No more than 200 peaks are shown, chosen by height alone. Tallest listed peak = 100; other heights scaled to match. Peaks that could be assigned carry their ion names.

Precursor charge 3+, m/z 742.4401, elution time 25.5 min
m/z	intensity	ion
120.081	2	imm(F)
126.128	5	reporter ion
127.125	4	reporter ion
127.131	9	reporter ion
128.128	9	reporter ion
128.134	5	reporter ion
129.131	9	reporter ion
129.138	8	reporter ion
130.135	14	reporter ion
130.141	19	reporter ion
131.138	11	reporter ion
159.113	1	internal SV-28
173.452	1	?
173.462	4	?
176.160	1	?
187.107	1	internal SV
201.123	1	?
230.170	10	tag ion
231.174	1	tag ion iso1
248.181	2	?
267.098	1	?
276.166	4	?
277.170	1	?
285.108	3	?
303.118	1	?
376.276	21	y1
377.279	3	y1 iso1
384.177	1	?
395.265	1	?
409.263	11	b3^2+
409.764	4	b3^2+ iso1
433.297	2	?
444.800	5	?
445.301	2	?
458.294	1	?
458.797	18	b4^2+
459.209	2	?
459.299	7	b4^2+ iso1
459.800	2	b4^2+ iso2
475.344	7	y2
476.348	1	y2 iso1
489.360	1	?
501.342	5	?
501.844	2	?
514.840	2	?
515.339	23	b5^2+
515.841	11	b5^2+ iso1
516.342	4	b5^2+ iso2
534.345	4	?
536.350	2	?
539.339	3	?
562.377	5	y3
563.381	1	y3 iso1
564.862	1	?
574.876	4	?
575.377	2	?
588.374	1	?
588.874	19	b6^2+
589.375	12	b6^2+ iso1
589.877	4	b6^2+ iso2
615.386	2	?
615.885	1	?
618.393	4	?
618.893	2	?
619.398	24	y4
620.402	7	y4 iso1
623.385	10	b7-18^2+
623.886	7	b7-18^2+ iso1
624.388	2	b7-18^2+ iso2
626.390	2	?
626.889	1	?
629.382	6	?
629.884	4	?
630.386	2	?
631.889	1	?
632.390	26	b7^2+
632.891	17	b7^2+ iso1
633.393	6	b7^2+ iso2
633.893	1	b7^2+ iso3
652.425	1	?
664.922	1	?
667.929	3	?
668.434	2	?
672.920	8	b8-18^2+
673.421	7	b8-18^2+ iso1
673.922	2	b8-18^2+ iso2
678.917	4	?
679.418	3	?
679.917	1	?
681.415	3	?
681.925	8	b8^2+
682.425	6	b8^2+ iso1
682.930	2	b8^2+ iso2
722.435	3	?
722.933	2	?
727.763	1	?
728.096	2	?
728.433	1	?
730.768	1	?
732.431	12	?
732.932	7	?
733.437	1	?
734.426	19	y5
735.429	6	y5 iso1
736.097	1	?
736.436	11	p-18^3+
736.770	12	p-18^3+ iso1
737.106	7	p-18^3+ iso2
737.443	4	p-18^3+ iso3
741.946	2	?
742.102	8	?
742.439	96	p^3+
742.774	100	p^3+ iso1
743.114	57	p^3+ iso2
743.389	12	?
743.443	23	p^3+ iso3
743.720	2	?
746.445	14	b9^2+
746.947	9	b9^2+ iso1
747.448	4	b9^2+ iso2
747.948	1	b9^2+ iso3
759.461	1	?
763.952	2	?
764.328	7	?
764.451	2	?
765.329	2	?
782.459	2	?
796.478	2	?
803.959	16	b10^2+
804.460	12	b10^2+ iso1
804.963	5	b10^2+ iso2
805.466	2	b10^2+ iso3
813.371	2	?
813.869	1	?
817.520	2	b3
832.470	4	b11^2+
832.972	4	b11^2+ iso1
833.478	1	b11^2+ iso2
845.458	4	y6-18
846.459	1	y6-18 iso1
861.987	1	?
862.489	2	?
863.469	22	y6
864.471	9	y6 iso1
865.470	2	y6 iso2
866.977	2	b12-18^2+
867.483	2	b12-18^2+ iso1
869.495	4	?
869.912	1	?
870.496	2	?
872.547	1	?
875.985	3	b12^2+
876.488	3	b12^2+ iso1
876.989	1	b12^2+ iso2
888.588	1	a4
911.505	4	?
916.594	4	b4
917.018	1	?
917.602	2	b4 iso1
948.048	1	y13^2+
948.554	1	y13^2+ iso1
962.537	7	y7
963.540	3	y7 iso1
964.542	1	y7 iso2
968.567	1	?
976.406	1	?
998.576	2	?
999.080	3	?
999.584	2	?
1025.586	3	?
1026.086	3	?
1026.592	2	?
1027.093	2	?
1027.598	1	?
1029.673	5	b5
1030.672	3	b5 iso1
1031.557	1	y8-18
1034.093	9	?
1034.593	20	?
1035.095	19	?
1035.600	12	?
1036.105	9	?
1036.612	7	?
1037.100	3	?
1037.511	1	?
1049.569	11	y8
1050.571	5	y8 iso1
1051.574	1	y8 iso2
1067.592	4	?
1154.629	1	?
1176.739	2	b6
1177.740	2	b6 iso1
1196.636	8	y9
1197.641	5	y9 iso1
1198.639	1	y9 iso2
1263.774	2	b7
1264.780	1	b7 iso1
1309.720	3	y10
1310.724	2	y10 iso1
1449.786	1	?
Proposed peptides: {"[+229.1629]-TK[+229.1629]EVIFSVEDGSVK[+229.1629]": "99%"}
Monoisotopic mass: 2224.2923 Da; Error: +2.8 ppm; Explained intensity: 75%; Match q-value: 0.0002; Organism: Homo sapiens

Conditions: Sample origin: Homo sapiens. The sample: material: sperm from semen; clinical group: normal. Proteolysis: trypsin. Spectra were acquired by HCD fragmentation; the instrument was Orbitrap Fusion.